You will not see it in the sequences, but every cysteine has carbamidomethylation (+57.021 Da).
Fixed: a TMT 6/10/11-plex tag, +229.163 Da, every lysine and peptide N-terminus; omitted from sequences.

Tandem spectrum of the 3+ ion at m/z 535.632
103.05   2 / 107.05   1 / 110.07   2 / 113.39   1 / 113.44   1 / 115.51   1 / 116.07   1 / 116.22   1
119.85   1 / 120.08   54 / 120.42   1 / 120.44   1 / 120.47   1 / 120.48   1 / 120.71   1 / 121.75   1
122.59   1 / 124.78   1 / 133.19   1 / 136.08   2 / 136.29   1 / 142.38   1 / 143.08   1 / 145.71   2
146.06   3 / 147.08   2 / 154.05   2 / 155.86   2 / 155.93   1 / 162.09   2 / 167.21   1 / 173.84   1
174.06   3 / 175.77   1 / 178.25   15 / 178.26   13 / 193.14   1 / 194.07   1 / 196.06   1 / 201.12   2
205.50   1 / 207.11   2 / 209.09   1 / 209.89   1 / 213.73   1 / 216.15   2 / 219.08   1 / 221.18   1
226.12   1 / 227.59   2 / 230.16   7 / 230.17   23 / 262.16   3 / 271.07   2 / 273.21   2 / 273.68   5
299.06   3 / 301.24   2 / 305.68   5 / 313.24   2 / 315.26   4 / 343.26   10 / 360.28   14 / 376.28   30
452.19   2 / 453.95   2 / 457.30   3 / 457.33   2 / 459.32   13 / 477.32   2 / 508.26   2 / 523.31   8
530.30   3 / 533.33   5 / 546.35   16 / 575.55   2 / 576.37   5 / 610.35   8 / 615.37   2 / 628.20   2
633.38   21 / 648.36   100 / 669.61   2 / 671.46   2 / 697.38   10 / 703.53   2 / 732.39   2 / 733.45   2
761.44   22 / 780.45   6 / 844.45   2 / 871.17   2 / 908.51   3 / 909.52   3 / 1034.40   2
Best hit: IW[+3.9949]DIFSSM[+15.9949]K 0.90
Modified residues: oxidation to kynurenine on W2 and oxidation on M8
Molecular formula: C68[13C]8H119N13[15N]2O20S
Explained intensity: 69%
Cleavages seen: 8 of 8
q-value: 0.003
Species: Desulfitobacterium hafniense
Precursor neutral mass: 1603.874 Da
Order taken from the database: none
Peak assignments: imm(F) at 120.08, y2-CH4SO++ at 230.16, tag ion at 230.17, y2++ at 262.16, y3-CH4SO++ at 273.68, y3++ at 305.68, a1 at 315.26, b1 at 343.26, y1 at 376.28, y2-CH4SO at 459.32, y2 at 523.31, b2 at 533.33, y3-CH4SO at 546.35, y3 at 610.35, y4-CH4SO at 633.38, b3 at 648.36, y4 at 697.38, a4 at 733.45, b4 at 761.44, y5-CH4SO at 780.45, y5 at 844.45, b5 at 908.51, b5 isotope at 909.52

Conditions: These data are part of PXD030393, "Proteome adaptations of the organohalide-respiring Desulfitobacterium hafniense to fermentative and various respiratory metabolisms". This one is from Desulfitobacterium hafniense DCB-2. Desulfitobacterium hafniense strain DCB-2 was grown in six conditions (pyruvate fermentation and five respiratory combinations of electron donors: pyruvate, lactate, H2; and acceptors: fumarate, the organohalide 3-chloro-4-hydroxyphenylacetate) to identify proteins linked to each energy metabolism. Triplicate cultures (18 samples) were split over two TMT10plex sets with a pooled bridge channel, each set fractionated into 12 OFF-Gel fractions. The sample: strain: DCB-2; material: cells; extract: OFF-Gel peptide fraction; fraction: 05. The protein sample was treated with trypsin for digestion. Instrument used: Orbitrap Fusion Lumos. Fragmentation used: HCD.